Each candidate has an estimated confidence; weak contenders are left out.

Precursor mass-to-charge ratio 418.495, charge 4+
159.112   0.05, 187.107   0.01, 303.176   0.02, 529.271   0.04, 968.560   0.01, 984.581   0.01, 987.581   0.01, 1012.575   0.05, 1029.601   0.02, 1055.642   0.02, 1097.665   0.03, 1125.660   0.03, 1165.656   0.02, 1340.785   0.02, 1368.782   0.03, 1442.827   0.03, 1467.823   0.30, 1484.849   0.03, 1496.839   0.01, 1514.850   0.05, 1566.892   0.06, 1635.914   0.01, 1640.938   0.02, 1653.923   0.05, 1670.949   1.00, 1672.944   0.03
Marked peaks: 159.112 [a2]; 187.107 [b2]; 303.176 [y2]; 529.271 [y4]; 968.560 [y8]; 1012.575 [b9-NH3]; 1029.601 [b9]; 1125.660 [b10-NH3]; 1340.785 [a12]; 1368.782 [b12]; 1467.823 [y12-NH3]; 1484.849 [y12]; 1496.839 [b13]; 1566.892 [y13-NH3]; 1670.949 [prec]
Top hit: SVGRFRVARIPEQR (confidence 0.90)
Modified residues: none
Formula: C72H123N27O19
Calculated mass: 1669.9489 Da
Explained intensity: 86%
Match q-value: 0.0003

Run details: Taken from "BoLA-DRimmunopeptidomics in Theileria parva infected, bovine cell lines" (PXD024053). Species of origin: Bos taurus. The peptides were measured without protease digestion.